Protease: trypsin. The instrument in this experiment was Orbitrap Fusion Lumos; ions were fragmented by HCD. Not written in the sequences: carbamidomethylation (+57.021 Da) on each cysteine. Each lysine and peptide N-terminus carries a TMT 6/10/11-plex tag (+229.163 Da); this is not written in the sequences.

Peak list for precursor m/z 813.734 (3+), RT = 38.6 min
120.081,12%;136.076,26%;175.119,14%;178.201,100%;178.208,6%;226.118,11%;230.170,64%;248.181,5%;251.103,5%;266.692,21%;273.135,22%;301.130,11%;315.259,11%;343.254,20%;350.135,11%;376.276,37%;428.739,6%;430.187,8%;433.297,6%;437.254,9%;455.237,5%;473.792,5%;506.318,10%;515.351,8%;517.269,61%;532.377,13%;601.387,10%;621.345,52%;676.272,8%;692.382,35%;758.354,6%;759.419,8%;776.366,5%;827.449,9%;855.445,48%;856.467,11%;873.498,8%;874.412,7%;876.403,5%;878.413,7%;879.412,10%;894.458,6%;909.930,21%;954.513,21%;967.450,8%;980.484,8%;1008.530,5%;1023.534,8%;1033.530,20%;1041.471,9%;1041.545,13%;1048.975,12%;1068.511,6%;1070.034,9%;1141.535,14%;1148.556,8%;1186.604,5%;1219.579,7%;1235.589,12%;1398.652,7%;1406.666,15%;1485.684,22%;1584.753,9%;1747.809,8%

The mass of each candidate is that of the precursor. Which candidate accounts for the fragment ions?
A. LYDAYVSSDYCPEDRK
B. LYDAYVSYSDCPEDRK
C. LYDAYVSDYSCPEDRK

B
A count of matched b and y ions gives 23 for A, 25 for B and 23 for C.

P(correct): 0.99
Peak labels:
- 136.08: Imm-Y
- 230.17: cleaved tag
- 251.10: SY internal
- 266.69: y2^2
- 315.26: a1
- 343.25: b1
- 350.14: YDA internal
- 376.28: y1
- 428.74: y5-NH3^2
- 437.25: y5^2
- 506.32: b2
- 515.35: y2-NH3
- 517.27: y6^2
- 532.38: y2
- 621.35: b3
- 692.38: b4
- 759.42: y4-NH3
- 827.45: a5
- 855.45: b5
- 856.47: y5-NH3
- 873.50: y5
- 874.41: y12^2
- 909.93: y13^2
- 954.51: b6
- 967.45: y14^2
- 1023.53: b7-H2O
- 1033.53: y6
- 1041.55: b7
- 1048.98: y15^2
- 1148.56: y7
- 1186.60: b8-H2O
- 1235.59: y8
- 1398.65: y9
- 1406.67: b10
- 1485.68: y10
- 1584.75: y11
- 1747.81: y12